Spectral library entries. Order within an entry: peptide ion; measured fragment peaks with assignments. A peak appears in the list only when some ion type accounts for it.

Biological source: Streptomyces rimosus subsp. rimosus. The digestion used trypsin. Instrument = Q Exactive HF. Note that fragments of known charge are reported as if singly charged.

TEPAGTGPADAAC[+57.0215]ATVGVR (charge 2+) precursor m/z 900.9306
  MZ 141.103 INT 8 "internal PA-CO"
  MZ 169.098 INT 14 "internal PA"
  MZ 175.120 INT 17 "y1"
  MZ 203.103 INT 8 "a2"
  MZ 226.119 INT 13 "internal PAG"
  MZ 231.098 INT 10 "b2"
  MZ 327.167 INT 9 "internal PAGT"
  MZ 331.210 INT 9 "y3"
  MZ 384.190 INT 4 "internal PAGTG"
  MZ 430.278 INT 3 "y4"
  MZ 438.197 INT 2 "b5-H2O"
  MZ 531.327 INT 5 "y5"
  MZ 539.246 INT 2 "b6-H2O"
  MZ 557.260 INT 3 "b6"
  MZ 596.269 INT 2 "b7-H2O"
  MZ 602.367 INT 5 "y6"
  MZ 614.283 INT 3 "b7"
  MZ 622.809 INT 4 "y13++"
  MZ 701.846 INT 4 "y15++"
  MZ 737.356 INT 2 "y16++"
  MZ 762.396 INT 12 "y7"
  MZ 833.434 INT 18 "y8"
  MZ 904.469 INT 31 "y9"
  MZ 1019.498 INT 20 "y10"
  MZ 1090.538 INT 4 "y11"
  MZ 1187.589 INT 62 "y12"
  MZ 1244.608 INT 57 "y13"
  MZ 1345.657 INT 16 "y14"
  MZ 1384.664 INT 4 "y15-H2O"
  MZ 1402.680 INT 26 "y15"
  MZ 1473.712 INT 7 "y16"
  MZ 1552.761 INT 28 "y17-H2O"
  MZ 1570.770 INT 100 "y17"
Reliability: confident, 99%